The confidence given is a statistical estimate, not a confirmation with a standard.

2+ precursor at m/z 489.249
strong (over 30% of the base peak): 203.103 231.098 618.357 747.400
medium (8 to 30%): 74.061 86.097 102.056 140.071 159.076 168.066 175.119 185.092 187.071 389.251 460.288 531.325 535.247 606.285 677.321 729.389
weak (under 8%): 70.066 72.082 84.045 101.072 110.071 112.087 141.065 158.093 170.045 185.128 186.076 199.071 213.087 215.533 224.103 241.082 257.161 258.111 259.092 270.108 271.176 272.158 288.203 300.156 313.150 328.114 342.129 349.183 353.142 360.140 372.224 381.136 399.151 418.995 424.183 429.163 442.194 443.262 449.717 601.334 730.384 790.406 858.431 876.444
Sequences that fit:
  TEESAATLR [0.99]
Modifications: none
Molecular formula: C39H68N12O17
Intensity explained: 76%
Cleavages seen: 8 of 8
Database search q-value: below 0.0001
Organism: Frankia alni
Order taken from the database: none
Ion assignments: a1 (74.061), Imm-E-H2O (84.045), Imm-L/I (86.097), Imm-E (102.056), Imm-R-NH3 (112.087), int SA-H2O (141.065), y1-NH3 (158.093), int SA (159.076), y1 (175.119), a2 (203.103), b2-H2O (213.087), b2 (231.098), int EE-H2O (241.082), y5-H2O++ (257.161), int EE (259.092), y2-NH3 (271.176), y2 (288.203), b3-H2O (342.129), b3 (360.140), y3-NH3 (372.224), y3 (389.251), b4-H2O (429.163), y4-NH3 (443.262), y4 (460.288), y5 (531.325), y6-NH3 (601.334), y6 (618.357), y7-H2O (729.389), y7 (747.400), y8-H2O (858.431), y8 (876.444)

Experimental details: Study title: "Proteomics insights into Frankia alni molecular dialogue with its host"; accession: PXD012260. The sample under study is from Frankia alni ACN14a. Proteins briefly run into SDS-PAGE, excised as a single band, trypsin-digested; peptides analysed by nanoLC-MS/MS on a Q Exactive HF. The sample was digested using trypsin.